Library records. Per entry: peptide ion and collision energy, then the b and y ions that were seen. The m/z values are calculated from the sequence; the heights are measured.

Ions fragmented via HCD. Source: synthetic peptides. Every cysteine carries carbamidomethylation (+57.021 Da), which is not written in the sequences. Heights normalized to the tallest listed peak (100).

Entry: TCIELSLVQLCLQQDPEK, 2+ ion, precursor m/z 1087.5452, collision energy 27
147.113	5	y1
262.086	56	b2
276.155	2	y2
373.208	59	y3
375.170	33	b3
488.235	25	y4
504.212	58	b4
616.294	22	y5
617.296	30	b5
629.808	1	y10++
704.328	20	b6
744.352	24	y6
817.412	14	b7
857.436	23	y7
900.464	2	y15++
916.481	23	b8
1017.467	74	y8
1044.539	16	b9
1130.551	58	y9
1157.623	14	b10
1258.610	100	y10
1317.654	2	b11
1357.678	84	y11
1470.762	36	y12
1557.794	60	y13
1558.797	53	b13
1670.878	21	y14
1686.855	1	b14
1799.921	12	y15
1913.005	4	y16

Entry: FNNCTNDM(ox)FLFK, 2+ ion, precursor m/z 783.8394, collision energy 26
147.113	43	y1
262.119	100	b2
294.181	99	y2
376.162	35	b3
407.265	32	y3
536.192	17	b4
554.334	29	y4
596.262	16	y9++
653.284	56	y10++
701.369	26	y5
710.305	21	y11++
751.283	3	b6
816.396	30	y6
866.310	4	b7
930.439	64	y7
1013.345	2	b8
1031.487	91	y8
1160.414	4	b9
1191.517	54	y9
1273.498	6	b10
1305.560	61	y10
1419.603	3	y11
1420.566	3	b11

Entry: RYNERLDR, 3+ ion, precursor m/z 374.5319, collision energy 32
175.119	79	y1
280.169	25	y4++
290.146	29	y2
320.172	28	b2
360.183	30	b5++
401.712	23	y6++
403.230	60	y3
434.215	31	b3
474.238	39	b7++
483.244	100	y7++
563.257	28	b4

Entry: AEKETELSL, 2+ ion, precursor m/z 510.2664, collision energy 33
132.102	66	y1
201.087	11	b2
219.134	100	y2
329.182	4	b3
332.218	2	y3
344.661	3	b6++
444.719	4	b8++
458.225	14	b4
559.272	9	b5
688.315	41	b6
801.399	22	b7
819.446	11	y7
888.431	8	b8
948.488	2	y8

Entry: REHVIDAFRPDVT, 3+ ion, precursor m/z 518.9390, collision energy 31
110.071	2	H immonium
120.066	30	y1
212.109	14	b3++
219.134	2	y2
261.643	38	b4++
286.151	3	b2
318.185	14	b5++
375.698	45	b6++
411.217	7	b7++
423.210	100	b3
431.214	4	y4
517.269	2	y9++
522.278	78	b4
562.802	8	b9++
587.315	11	y5
635.362	4	b5
668.841	95	b11++
718.376	28	b12++
734.383	16	y6
750.389	8	b6
805.420	25	y7
821.426	1	b7
920.447	66	y8
1033.531	18	y9

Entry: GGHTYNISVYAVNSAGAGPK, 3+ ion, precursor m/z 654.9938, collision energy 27
244.166	5	y2
252.109	2	b3
301.187	14	y3
351.182	2	y8++
353.157	2	b4
372.177	3	b7++
372.224	3	y4
400.717	7	y9++
415.693	7	b8++
429.246	16	y5
436.235	2	y10++
465.227	12	b9++
500.283	20	y6
516.220	3	b5
517.767	11	y11++
546.759	20	b10++
567.301	1	y12++
582.278	14	b11++
587.315	38	y7
630.263	8	b6
631.812	2	b12++
701.358	100	y8
732.349	2	b14++
743.347	15	b7
800.426	67	y9
830.379	18	b8
871.463	44	y10
929.448	37	b9
1034.526	37	y11
1092.511	8	b10
1133.595	5	y12
1163.548	15	b11
1220.627	2	y13
1262.616	1	b12

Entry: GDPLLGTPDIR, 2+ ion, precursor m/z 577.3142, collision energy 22
270.108	9	b3
288.203	11	y2
383.193	20	b4
491.290	100	y9++
496.277	60	b5
500.283	13	y4
553.298	7	b6
601.330	10	y5
654.346	8	b7
658.352	89	y6
771.436	34	y7
884.520	5	y8
981.573	2	y9

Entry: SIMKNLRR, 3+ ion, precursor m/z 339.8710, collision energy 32
175.119	26	y1
279.677	5	y4++
343.725	22	y5++
409.245	100	y6++
444.304	4	y3
465.787	12	y7++
558.347	9	y4

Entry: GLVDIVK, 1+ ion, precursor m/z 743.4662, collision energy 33
147.113	11	y1
171.113	25	b2
246.181	25	y2
270.181	21	b3
359.265	18	y3
385.208	100	b4
474.292	24	y4
498.292	49	b5
573.361	9	y5
597.361	7	b6
686.445	1	y6

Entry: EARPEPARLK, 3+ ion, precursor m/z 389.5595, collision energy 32
147.113	14	y1
260.197	4	y2
292.698	29	y5++
357.188	12	b3
405.745	2	y7++
416.298	14	y3
454.241	16	b4
483.796	10	y8++
487.335	55	y4
510.783	16	b9++
519.314	31	y9++
583.283	16	b5
584.388	100	y5
713.430	6	y6
810.483	8	y7

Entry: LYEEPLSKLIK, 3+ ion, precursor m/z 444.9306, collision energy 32
147.113	98	y1
187.144	3	y3++
260.197	36	y2
277.155	13	b2
373.281	37	y3
399.776	84	y7++
406.197	4	b3
501.376	13	y4
528.819	4	y9++
535.240	3	b4
537.297	4	b9++
588.408	50	y5
610.350	7	y10++
701.492	28	y6
798.545	100	y7
927.587	20	y8
960.504	5	b8
1056.630	8	y9

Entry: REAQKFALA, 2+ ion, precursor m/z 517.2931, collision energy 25
203.139	22	y2
274.176	6	y3
286.151	3	b2
307.174	3	b5++
357.188	6	b3
380.709	13	b6++
416.227	54	b7++
421.245	4	y4
472.769	100	b8++
485.247	31	b4
549.340	1	y5
613.342	26	b5
760.410	21	b6
831.447	25	b7

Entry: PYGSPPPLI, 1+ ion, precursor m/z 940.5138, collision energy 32
245.186	2	y2
261.123	3	b2
318.145	3	b3
342.239	11	y3
405.177	5	b4
439.292	61	y4
502.230	11	b5
536.344	100	y5
599.282	3	b6
623.376	2	y6
809.419	3	b8

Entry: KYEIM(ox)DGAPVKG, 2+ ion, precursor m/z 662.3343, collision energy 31
204.134	100	y2
292.166	12	b2
303.203	6	y3
400.255	52	y4
421.208	8	b3
427.192	4	b7++
462.710	4	b8++
511.237	4	b9++
528.314	25	y6
534.292	12	b4
643.341	6	y7
681.328	4	b5
790.376	12	y8
796.355	23	b6
853.376	8	b7
903.460	17	y9
924.413	85	b8
1032.503	29	y10
1120.534	65	b10
1195.566	27	y11